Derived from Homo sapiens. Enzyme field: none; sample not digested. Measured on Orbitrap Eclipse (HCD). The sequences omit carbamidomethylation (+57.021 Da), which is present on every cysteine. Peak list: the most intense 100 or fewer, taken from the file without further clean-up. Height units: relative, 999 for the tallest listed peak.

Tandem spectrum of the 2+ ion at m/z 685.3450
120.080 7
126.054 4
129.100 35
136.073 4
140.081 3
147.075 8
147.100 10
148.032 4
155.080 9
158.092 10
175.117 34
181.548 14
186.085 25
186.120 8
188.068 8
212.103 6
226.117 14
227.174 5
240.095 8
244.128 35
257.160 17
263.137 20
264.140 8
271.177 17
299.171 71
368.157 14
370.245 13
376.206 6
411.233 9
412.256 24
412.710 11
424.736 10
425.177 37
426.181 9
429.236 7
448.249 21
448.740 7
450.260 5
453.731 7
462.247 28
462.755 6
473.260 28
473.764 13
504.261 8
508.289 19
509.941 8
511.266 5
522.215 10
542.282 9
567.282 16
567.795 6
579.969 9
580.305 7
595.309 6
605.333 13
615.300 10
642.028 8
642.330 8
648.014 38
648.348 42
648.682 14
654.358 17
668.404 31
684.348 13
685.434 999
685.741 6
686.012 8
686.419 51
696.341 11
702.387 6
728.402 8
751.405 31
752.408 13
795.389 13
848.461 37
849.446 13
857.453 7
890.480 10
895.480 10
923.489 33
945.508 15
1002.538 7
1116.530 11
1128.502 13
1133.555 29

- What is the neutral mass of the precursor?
  1368.675 Da. Working: subtract the proton mass 1.00728 from the m/z, then multiply by 2.

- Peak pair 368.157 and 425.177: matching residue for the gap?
  Observed difference: 57.020. Matching residue: glycine (G). Residue mass: 57.021.

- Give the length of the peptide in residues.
  A total of 13 residues.

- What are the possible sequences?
  (pyro)-QQQGPPPPQGKPQ, probability 0.99

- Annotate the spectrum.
  147.075	y1+
212.103	a2+
226.117	y2-H2O+
240.095	b2+
244.128	y2+
368.157	b3+
376.206	y7++
411.233	y4-H2O+
424.736	y8++
425.177	b4+
426.181	b4+ 13C
429.236	y4+
473.260	y9++
473.764	y9++ 13C
508.289	int(PPQGK)
654.358	y6+
751.405	y7+
752.408	y7+ 13C
795.389	b8-H2O+
848.461	y8+
945.508	y9+
1002.538	y10+